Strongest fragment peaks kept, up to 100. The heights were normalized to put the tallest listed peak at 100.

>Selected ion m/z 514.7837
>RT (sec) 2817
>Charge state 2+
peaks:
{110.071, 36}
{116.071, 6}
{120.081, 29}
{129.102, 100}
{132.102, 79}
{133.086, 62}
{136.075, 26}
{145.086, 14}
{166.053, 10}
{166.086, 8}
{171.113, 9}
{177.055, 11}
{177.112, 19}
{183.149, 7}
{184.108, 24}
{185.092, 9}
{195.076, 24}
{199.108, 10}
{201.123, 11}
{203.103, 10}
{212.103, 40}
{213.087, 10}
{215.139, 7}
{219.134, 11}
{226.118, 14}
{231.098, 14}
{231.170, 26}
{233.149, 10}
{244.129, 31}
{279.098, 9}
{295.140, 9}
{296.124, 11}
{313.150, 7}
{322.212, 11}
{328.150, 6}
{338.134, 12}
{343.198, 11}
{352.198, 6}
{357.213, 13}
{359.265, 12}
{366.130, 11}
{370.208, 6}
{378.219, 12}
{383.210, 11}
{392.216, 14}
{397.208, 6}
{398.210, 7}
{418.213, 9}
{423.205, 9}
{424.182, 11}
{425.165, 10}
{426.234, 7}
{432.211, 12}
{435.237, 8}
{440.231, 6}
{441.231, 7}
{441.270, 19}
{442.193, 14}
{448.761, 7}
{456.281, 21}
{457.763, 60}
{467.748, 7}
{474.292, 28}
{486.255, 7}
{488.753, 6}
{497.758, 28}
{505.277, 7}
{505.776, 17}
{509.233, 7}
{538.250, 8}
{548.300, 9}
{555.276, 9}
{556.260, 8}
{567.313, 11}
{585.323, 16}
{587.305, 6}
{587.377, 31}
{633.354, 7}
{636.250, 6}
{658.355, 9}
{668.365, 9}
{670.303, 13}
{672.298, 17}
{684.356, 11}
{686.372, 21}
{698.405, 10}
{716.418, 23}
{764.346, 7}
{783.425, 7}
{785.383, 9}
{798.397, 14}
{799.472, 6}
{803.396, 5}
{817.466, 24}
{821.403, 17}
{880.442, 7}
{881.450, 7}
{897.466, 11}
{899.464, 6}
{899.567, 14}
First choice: NPTEIDKVL
Certainty: 99%
Mods: none
Cleavages seen: 8 of 8
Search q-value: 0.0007
From protein: Zinc finger protein 337 (ZNF337, Q9Y3M9)
Position in protein: 161-169
Organism: Homo sapiens
Measured neutral mass: 1027.553 Da
Residues whose order the peaks leave open: none
Assigned peaks: 132.102 (y1 +L), 231.170 (y2 +V), 359.265 (y3 +K), 474.292 (y4 +D), 587.377 (y5 +I), 716.418 (y6 +E), 817.466 (y7 +T), 457.763 (y8++ +P), 212.103 (b2 +NP), 313.150 (b3 +T), 442.193 (b4 +E), 555.276 (b5 +I), 670.303 (b6 +D), 798.397 (b7 +K), 897.466 (b8 +V), 456.281 (y4-H2O), 698.405 (y6-H2O), 448.761 (y8-H2O++), 195.076 (b2-NH3), 295.140 (b3-H2O), 296.124 (b3-NH3), 424.182 (b4-H2O), 425.165 (b4-NH3), 538.250 (b5-NH3), 880.442 (b8-NH3), 440.231 (b8-H2O++), 184.108 (a2), 505.776 (precursor-H2O++), 328.150 (int PTE), 343.198 (int DKV), 357.213 (int IDK), 441.231 (int PTEI), 486.255 (int EIDK), 556.260 (int PTEID), 684.356 (int PTEIDK), 881.450 (b8-NH3 M+1)

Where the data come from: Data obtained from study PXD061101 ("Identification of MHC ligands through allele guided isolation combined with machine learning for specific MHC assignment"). Sample origin: Homo sapiens. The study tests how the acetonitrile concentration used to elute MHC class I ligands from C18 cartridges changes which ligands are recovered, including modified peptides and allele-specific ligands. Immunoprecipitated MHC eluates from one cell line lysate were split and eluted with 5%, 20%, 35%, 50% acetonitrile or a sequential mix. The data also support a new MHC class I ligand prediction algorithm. W6/32 immunoprecipitation of MHC class I from CHAPS lysates, TFA elution, split onto C18 Sep-Pak with 5/20/35/50% ACN or sequential elution, C18 desalting; nanoLC (EASY-nLC 1200, C18-AQ, 44 min) on Orbitrap Exploris 480 / Q Exactive, DDA. The sample: strain: LP-1; material: cell line MHC class I immunopeptides; extract: 50% acetonitrile C18 elution. The analysis was done without digesting the sample with a protease. The spectra were recorded with HCD fragmentation.